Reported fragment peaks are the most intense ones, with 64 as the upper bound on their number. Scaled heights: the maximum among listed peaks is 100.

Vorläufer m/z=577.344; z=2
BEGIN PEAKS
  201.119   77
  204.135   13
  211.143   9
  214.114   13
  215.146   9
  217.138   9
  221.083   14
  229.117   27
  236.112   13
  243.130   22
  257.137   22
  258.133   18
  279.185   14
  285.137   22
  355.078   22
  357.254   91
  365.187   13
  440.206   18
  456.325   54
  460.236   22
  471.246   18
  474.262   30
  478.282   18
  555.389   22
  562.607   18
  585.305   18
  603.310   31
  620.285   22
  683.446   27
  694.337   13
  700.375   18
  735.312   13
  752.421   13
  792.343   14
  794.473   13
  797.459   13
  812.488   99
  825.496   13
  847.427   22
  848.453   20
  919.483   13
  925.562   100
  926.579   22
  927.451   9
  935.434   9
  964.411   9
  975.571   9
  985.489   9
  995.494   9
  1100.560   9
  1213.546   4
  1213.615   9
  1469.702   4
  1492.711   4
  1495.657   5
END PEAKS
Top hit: DILEQVVPLK, probability 99%
Elemental formula: C53H92N12O16
Intensity explained: 38%
Bond coverage: 6 of 9
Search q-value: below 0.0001
Neutral mass: 1152.673 Da
Residues whose order the peaks leave open: D1-I2, P8-K10
Annotation: y3 at 357.25; y4 at 456.33; y5 at 555.39; y6 at 683.45; y7 at 812.49; y8 at 925.56; b2 at 229.12; b4 at 471.25; y7-H2O at 794.47

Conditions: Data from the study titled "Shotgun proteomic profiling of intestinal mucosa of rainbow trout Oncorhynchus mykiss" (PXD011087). The sample under study is from Oncorhynchus mykiss. Recorded for this sample: material: posterior intestinal mucosa; treatment: Yersinia ruckeri biotype 2 (A7959-11) bath exposure; time: 3 days post exposure; extract: FASP tryptic digest. The digest was prepared with trypsin. Acquisition instrument: TripleTOF 5600.